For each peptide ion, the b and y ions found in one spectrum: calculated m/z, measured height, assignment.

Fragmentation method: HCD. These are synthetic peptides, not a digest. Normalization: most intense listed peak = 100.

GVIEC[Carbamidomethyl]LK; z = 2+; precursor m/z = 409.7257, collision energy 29
147.113 (6) = y1
157.097 (24) = b2
260.197 (9) = y2
270.181 (2) = b3
331.681 (16) = y5(2+)
420.228 (34) = y3
549.270 (60) = y4
662.354 (100) = y5

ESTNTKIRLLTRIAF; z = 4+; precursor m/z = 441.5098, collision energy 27
166.086 (40) = y1
217.082 (1) = b2
237.123 (7) = y2
410.940 (2) = y10(3+)
444.622 (23) = y11(3+)
482.637 (45) = y12(3+)
495.316 (4) = y8(2+)
506.309 (7) = y4
516.319 (100) = y13(3+)
533.318 (2) = b14(3+)
545.330 (83) = y14(3+)
551.858 (40) = y9(2+)
607.356 (7) = y5
615.906 (17) = y10(2+)
666.430 (32) = y11(2+)
720.440 (2) = y6
723.451 (19) = y12(2+)

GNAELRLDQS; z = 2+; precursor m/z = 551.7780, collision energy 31
106.050 (16) = y1
172.072 (100) = b2
234.108 (14) = y2
243.109 (45) = b3
372.151 (14) = b4
485.235 (7) = b5
618.321 (44) = y5
641.337 (20) = b6
731.405 (86) = y6
754.421 (12) = b7
860.447 (80) = y7
869.448 (47) = b8
931.484 (62) = y8

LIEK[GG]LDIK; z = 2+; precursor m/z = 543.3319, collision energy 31
147.113 (12) = y1
227.175 (23) = b2
260.197 (30) = y2
356.218 (3) = b3
375.224 (10) = y3
430.248 (3) = y6(2+)
486.790 (11) = y7(2+)
488.308 (14) = y4
598.356 (4) = b4
711.440 (2) = b5
730.446 (22) = y5
826.467 (8) = b6
859.488 (100) = y6
939.551 (2) = b7
972.572 (19) = y7

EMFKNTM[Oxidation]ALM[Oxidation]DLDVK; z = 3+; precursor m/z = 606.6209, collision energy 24
147.113 (16) = y1
246.181 (29) = y2
261.090 (7) = b2
361.208 (5) = y3
368.681 (7) = y6(2+)
425.223 (20) = y7(2+)
449.694 (4) = b7(2+)
460.742 (10) = y8(2+)
474.292 (3) = y4
485.212 (6) = b8(2+)
534.259 (8) = y9(2+)
541.754 (3) = b9(2+)
589.319 (26) = y5
705.852 (21) = y12(2+)
736.355 (100) = y6
779.386 (55) = y13(2+)
844.906 (3) = y14(2+)
849.439 (30) = y7
898.380 (4) = b7
920.476 (31) = y8
969.417 (7) = b8

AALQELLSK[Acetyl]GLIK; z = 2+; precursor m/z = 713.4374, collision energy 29
147.113 (21) = y1
260.197 (14) = y2
373.281 (4) = y3
384.224 (26) = b4
430.302 (29) = y4
513.267 (25) = b5
600.408 (28) = y5
626.351 (21) = b6
687.440 (92) = y6
739.435 (5) = b7
800.524 (82) = y7
913.608 (81) = y8
1042.651 (100) = y9
1053.594 (4) = b10

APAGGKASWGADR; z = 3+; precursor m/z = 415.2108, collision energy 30
169.097 (24) = b2
175.119 (16) = y1
240.134 (2) = b3
241.640 (2) = b6(2+)
290.146 (2) = y2
302.646 (1) = y5(2+)
361.183 (5) = y3
418.204 (44) = y4
445.728 (8) = y8(2+)
474.238 (8) = y9(2+)
482.272 (2) = b6
502.749 (43) = y10(2+)
538.268 (100) = y11(2+)
586.794 (14) = y12(2+)
604.284 (17) = y5
691.316 (25) = y6
762.353 (28) = y7
1004.491 (2) = y10

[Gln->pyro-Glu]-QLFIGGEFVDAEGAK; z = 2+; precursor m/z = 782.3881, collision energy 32
147.113 (16) = y1
275.171 (14) = y3
372.192 (30) = b3
404.214 (13) = y4
475.251 (17) = y5
485.276 (15) = b4
542.297 (11) = b5
590.278 (23) = y6
599.319 (9) = b6
689.346 (19) = y7
728.361 (6) = b7
836.415 (31) = y8
965.457 (10) = y9
1022.479 (25) = y10
1079.500 (100) = y11
1192.584 (6) = y12

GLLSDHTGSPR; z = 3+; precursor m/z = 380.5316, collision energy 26
171.113 (17) = b2
175.119 (2) = y1
272.172 (3) = y2
284.197 (1) = b3
327.670 (27) = y6(2+)
359.204 (2) = y3
385.183 (15) = y7(2+)
416.225 (22) = y4
428.699 (64) = y8(2+)
485.241 (100) = y9(2+)
517.273 (35) = y5
654.332 (8) = y6
769.359 (6) = y7
856.391 (4) = y8